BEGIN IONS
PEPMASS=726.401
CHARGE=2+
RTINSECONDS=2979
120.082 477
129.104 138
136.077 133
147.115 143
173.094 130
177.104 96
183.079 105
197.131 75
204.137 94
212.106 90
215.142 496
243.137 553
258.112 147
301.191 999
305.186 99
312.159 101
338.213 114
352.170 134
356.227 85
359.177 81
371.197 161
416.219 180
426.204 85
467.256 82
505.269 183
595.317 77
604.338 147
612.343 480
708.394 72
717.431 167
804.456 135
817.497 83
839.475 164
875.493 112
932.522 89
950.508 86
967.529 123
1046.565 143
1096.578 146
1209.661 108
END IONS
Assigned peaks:
147.115: y1
204.137: y2
301.191: y3
416.219: y4
612.343: y6
839.475: y8
967.529: y9
1096.578: y10
1209.661: y11
243.137: b2
356.227: b3
129.104: y1-H2O
950.508: y9-NH3
338.213: b3-H2O
467.256: b4-H2O
595.317: b5-H2O
708.394: b6-H2O
215.142: a2
197.131: internal-PV
212.106: internal-NP
312.159: internal-PVD
371.197: internal-LEQ
426.204: internal-NPVD
Interpretation: EILEQLNPVDPGK - 99%
Formula: C64H106N16O22
Calculated monoisotopic mass: 1450.7668 Da
Matched intensity: 65%
Backbone bonds with an ion: 9 of 12
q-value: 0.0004
Organism: Leuconostoc gelidum
Precursor neutral mass: 1450.787 Da
Residues whose order the peaks leave open: E1-I2, L6-N7, P8-V9
Looks chimeric with: EAGFNDVLVAEASK [z=2] - b3 258.112, y3 305.186, y5 505.269, y6 604.338

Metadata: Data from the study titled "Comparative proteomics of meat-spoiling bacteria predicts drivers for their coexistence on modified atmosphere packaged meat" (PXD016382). Experimental condition: material: bacterial cells; medium: meat simulation medium; time: exponential growth phase. Proteins were proteolysed with trypsin. Run on Q Exactive HF-X, fragmented with HCD.